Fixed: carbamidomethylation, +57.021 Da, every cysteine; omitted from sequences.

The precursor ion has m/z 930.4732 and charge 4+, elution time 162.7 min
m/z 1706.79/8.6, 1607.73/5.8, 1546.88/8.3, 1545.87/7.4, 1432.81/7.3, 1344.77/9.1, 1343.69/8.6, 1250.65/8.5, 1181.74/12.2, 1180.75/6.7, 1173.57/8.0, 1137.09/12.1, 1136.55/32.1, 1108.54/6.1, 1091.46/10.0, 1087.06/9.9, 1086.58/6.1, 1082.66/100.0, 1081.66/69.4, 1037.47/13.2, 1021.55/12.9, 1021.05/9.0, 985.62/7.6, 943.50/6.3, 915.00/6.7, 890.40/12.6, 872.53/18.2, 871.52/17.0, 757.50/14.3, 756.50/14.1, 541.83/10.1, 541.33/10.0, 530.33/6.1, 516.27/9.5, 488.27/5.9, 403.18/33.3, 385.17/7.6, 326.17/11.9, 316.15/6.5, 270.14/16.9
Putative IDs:
#1 RGDIADFDFVPTAVFSEPAIGAVGLTEAQAIEAAGGR 0.60
Measured neutral mass: 3717.864 Da
Peak identities: 1037.47: b(9) | 890.40: b(8) | 1343.69: y(14) | 1173.57: y(12) | 943.50: y(10)
Probably mixed in: SSIDIVSLECHNSYVPIDLIELIR (3+, m/z 929.15): 403.18: b(4) | 516.27: b(5) | 530.33: y(4) | 756.50: y(6) | 871.52: y(7) | 1081.66: y(9)

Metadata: Sample: Cupriavidus metallidurans CH34. Protease: trypsin. Note that the data were acquired on Orbitrap Exploris 480 with HCD fragmentation.